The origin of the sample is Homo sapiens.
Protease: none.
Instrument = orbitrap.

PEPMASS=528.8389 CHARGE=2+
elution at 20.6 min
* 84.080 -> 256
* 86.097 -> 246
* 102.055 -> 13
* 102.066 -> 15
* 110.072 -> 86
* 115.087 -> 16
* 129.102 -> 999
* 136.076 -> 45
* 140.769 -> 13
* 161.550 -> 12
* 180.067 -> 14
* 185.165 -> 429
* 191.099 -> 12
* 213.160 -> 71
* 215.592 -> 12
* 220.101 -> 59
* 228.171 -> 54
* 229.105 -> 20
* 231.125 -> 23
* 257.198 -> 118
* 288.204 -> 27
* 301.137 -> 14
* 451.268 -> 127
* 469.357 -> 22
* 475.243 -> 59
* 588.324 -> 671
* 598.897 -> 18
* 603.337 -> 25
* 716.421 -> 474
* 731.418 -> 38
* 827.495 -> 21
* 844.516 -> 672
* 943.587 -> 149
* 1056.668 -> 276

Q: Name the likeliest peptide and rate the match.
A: {"LVKKHYRL": "99%"}

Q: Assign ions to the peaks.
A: y2 at 288.20 | y3 at 451.27 | y4 at 588.32 | y5 at 716.42 | y6 at 844.52 | y7 at 943.59 | b2 at 213.16 | y6-NH3 at 827.50 | a2 at 185.17 | p at 1056.67 | internal-VK at 228.17 | internal-KK at 257.20 | immonium K-NH3 at 84.08 | immonium L/I at 86.10 | immonium H at 110.07 | immonium Y at 136.08

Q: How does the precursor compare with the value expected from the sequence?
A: +2.7 ppm, based on a calculated m/z of 528.8375.

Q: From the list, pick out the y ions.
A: y2, y3, y4, y5, y6 and y7.